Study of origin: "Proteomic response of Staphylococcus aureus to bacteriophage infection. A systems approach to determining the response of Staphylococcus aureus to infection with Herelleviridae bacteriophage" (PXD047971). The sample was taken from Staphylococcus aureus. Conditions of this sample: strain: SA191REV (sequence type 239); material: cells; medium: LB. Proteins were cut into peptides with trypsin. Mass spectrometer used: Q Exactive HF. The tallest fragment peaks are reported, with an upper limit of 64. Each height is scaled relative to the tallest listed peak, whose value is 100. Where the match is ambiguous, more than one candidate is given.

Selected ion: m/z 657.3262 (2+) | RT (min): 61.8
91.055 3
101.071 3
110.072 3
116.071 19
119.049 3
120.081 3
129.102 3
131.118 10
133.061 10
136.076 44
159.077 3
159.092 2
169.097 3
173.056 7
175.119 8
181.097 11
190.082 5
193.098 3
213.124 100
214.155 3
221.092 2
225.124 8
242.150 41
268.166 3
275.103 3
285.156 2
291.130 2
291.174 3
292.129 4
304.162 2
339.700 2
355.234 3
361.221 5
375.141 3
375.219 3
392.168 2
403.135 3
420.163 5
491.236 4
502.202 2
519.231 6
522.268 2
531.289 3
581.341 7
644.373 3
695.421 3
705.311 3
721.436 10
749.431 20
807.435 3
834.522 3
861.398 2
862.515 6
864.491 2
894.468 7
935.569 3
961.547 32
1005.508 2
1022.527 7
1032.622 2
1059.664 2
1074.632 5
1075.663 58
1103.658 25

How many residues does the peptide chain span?
The peptide has 10 residues.

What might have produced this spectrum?
YQQSYLNIER - 99%

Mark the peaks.
imm Q	101.07
imm Y	136.08
y1	175.12
b2-NH3	275.10
b2	292.13
y2	304.16
y4	531.29
y5	644.37
y6	807.44
y7	894.47
y8-NH3	1005.51
y8	1022.53